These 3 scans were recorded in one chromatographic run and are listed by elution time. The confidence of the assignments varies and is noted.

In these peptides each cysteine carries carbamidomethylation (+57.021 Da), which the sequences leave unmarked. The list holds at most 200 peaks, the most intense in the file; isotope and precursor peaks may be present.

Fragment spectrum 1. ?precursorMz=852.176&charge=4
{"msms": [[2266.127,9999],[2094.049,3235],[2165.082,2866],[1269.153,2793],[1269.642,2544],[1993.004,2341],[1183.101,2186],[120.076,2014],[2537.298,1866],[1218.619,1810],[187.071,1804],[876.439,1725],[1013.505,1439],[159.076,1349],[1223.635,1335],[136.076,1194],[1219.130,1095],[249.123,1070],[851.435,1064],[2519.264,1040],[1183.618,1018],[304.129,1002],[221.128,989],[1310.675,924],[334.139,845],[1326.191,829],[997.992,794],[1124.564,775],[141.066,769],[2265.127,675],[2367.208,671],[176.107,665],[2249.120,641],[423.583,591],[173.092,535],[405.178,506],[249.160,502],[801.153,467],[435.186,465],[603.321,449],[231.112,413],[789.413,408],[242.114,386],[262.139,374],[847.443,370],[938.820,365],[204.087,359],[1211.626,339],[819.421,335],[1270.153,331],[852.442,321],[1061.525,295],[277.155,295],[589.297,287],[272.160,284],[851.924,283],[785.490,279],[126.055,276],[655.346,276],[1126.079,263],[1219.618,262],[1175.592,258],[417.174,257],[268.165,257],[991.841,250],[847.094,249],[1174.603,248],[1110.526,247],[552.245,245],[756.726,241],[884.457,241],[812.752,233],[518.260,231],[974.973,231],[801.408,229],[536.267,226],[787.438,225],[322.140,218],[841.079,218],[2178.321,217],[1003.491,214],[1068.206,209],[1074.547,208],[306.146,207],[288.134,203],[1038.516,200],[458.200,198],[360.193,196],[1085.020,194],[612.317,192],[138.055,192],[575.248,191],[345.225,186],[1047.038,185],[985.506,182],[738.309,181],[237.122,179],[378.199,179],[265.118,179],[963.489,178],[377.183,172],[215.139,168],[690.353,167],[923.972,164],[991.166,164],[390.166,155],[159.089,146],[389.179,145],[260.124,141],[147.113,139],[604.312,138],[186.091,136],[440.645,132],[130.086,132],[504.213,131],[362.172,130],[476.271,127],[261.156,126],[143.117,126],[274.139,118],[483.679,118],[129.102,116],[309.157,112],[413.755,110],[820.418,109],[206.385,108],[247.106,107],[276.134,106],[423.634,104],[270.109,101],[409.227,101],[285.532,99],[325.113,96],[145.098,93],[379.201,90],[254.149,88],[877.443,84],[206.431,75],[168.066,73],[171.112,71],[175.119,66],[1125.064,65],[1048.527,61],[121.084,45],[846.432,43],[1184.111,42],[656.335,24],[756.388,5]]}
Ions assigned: 129.102 -> y1-H2O, 130.086 -> y1-NH3, 136.076 -> Y immonium, 143.117 -> internal AV-CO, 145.098 -> internal TA-CO, 147.113 -> y1, 159.076 -> a2, 171.112 -> internal AV, 173.092 -> internal TA, 187.071 -> b2, 215.139 -> internal IT, 221.128 -> internal FT-CO, 231.112 -> internal FT-H2O, 237.122 -> internal TY-CO, 242.114 -> internal TGT-H2O, 247.106 -> internal TY-H2O, 249.123 -> internal FT, 249.160 -> internal YI-CO, 254.149 -> internal TAV-H2O, 260.124 -> internal TGT, 265.118 -> internal TY, 272.160 -> internal TAV, 274.139 -> internal TAT, 277.155 -> internal YI, 304.129 -> internal GTY-H2O, 306.146 -> a3, 322.140 -> internal GTY, 334.139 -> b3, 417.174 -> b4-H2O, 435.186 -> b4, 575.248 -> b6-H2O, 603.321 -> y11++, 738.309 -> b7-H2O, 801.408 -> y7, 812.752 -> y23+++, 846.432 -> y24+++, 991.166 -> y28+++, 1038.516 -> y19-H2O++, 1124.564 -> y21-H2O++, 1125.064 -> y21-H2O++ M+1, 1174.603 -> y22-NH3++, 1183.101 -> y22++, 1218.619 -> y23++, 1219.130 -> y23++ M+1, 1269.153 -> y24++, 1993.004 -> y18, 2094.049 -> y19, 2165.082 -> y20, 2249.120 -> y21-NH3, 2266.127 -> y21, 2519.264 -> y24-H2O, 2537.298 -> y24
Putative peptide: GEFTGTYITAVTATSNEIKESPLHGTQNTIN[Ammonia-loss]K
Estimated confidence: very low
Lower-ranked matches: GEFTGTYITAVTATSNEIKESPLHGTQN[Ammonia-loss]TINK, very low; GEFTGTYITAVTATSNEIKESPLHGTQ[Ammonia-loss]NTINK, very low
The fragments leave the site open.
Precursor neutral mass: 3404.675 Da

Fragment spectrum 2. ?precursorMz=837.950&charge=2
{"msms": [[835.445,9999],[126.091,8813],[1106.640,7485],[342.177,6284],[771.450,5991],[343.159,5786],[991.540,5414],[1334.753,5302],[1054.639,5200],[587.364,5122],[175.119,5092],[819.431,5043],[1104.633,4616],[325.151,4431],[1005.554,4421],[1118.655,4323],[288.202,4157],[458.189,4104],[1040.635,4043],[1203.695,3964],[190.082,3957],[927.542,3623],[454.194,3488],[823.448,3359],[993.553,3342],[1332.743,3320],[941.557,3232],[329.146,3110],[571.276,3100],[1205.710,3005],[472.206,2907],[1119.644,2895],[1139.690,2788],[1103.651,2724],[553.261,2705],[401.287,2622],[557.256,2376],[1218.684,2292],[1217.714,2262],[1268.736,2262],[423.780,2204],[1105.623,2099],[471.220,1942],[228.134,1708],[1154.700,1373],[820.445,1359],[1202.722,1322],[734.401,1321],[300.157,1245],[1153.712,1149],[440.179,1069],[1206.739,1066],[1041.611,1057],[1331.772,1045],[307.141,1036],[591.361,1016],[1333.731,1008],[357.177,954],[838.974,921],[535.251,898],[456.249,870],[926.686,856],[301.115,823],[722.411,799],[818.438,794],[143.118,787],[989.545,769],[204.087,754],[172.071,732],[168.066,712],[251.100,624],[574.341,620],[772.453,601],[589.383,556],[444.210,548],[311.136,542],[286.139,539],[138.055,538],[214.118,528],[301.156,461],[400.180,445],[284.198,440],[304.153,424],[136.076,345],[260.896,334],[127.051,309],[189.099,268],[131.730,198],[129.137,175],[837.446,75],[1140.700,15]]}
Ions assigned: 228.134 -> b2, 301.156 -> y3-H2O, 325.151 -> b3-H2O, 343.159 -> b3, 456.249 -> b4, 553.261 -> b5-H2O, 571.276 -> b5, 820.445 -> y8, 991.540 -> y9, 1104.633 -> y10, 1332.743 -> y12
Putative peptide: INDLDLK[Carbamyl]SSTLLDGK
Estimated confidence: very low
Lower-ranked matches: INDLDLKSSTLLDGK[Carbamyl], very low
The fragments leave the site open.
Precursor neutral mass: 1673.885 Da

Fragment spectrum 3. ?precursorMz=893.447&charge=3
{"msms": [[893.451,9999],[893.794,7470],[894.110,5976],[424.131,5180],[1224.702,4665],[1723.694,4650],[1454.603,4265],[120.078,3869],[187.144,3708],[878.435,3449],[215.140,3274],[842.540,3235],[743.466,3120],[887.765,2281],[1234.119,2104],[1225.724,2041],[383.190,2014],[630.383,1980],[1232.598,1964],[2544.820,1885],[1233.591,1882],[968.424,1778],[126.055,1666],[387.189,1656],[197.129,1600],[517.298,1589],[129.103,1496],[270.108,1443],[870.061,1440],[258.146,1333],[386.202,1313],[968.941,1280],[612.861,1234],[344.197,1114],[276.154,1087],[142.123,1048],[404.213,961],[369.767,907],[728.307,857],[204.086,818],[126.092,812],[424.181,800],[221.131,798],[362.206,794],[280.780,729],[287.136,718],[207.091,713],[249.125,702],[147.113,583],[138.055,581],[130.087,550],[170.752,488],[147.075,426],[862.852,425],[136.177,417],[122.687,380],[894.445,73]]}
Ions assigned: 120.078 -> F immonium, 129.103 -> y1-H2O, 130.087 -> y1-NH3, 147.113 -> y1, 187.144 -> a2, 197.129 -> b2-H2O, 215.140 -> b2, 249.125 -> internal TF, 258.146 -> y2-H2O, 270.108 -> internal PGD, 276.154 -> y2, 344.197 -> b3-H2O, 362.206 -> b3, 383.190 -> internal PGVE, 386.202 -> y3-H2O, 387.189 -> y3-NH3, 404.213 -> y3, 517.298 -> y4, 612.861 -> y11++, 630.383 -> y5, 743.466 -> y6, 842.540 -> y7, 887.765 -> precursor-NH3+++, 893.451 -> precursor+++, 1224.702 -> y11, 1232.598 -> y23++, 1454.603 -> b14, 1723.694 -> b17
Putative peptide: ITFTGEADQAPGVEPGDIVLLLQEK with a calcium ion in place of two protons (+37.947 Da); the site is not settled
Estimated confidence: low
Lower-ranked matches: n/a
Precursor neutral mass: 2677.319 Da

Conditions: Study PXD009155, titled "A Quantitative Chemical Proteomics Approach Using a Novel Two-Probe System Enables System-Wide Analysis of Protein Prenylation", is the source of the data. Species listed for the study: Homo sapiens and Mus musculus. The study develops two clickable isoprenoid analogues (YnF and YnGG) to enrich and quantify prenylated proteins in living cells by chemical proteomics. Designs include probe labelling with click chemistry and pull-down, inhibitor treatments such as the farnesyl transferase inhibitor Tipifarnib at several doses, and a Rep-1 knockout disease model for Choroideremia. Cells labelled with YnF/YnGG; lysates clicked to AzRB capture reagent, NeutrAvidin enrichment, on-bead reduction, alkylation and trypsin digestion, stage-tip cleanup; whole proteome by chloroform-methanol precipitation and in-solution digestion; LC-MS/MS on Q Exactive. The protease used was trypsin. Tandem mass spectra were obtained on Q Exactive.